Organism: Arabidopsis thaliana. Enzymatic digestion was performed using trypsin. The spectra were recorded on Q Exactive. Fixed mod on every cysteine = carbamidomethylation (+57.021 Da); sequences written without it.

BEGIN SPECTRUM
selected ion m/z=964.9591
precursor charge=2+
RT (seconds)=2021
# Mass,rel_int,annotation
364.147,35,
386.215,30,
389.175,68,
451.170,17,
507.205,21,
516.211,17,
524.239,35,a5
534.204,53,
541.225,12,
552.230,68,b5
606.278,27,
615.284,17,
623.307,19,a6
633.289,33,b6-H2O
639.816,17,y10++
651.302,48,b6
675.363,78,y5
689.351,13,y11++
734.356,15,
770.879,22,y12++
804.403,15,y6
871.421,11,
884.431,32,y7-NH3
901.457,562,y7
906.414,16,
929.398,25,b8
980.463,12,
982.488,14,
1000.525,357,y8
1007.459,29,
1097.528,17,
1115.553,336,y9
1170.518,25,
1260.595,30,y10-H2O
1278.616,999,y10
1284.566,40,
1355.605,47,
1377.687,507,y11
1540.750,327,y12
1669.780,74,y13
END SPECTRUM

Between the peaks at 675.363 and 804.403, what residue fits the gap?
Delta = 129.040; match: glutamate (E) (residue mass 129.043).

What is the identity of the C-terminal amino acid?
Residue: arginine (R).

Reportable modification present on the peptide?
The answer is no.

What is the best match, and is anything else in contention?
TSAEYVYDVPEGWKER (prob. 99%)

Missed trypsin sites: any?
1, after K14.

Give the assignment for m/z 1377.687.
m/z: 1377.687 | Ion: y11 | Description: the last 11 residues (VYDVPEGWKER), charge 1+

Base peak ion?
The signal at m/z 1278.616 corresponds to y10, namely the last 10 residues (YDVPEGWKER), charge 1+.

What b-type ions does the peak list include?
b5, b6 and b8.